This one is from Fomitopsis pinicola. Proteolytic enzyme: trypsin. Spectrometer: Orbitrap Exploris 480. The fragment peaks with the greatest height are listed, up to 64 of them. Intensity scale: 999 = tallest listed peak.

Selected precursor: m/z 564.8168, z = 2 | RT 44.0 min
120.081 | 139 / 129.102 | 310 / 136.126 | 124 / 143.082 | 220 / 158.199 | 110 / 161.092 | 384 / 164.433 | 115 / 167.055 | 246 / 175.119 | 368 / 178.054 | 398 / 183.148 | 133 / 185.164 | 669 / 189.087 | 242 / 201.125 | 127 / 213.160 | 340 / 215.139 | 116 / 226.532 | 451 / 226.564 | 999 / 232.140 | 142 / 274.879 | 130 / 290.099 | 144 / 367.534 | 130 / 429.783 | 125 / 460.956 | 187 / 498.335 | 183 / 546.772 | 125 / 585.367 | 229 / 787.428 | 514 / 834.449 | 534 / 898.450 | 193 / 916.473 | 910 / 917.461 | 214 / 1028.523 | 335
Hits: {"VLESDSPILR": "99%"}
Modifications: none | Calculated mass: 1127.6186 Da | Mass error: +0.4 ppm | Explained intensity: 37% | Bonds covered: 5 of 9 | Protein match: RING-type E3 ubiquitin transferase (FOMPIDRAFT_149562, S8ECN1) | Measured neutral mass: 1127.619 Da | Stretches of unproven order: V1-L2, S4-D5, P7-L9
Explained peaks: {"y1": 175.119, "a2": 185.164, "b2": 213.160, "int(SDS)": 290.099, "y4": 498.335, "y5": 585.367, "y7": 787.428, "y8-H2O": 898.450, "y8": 916.473}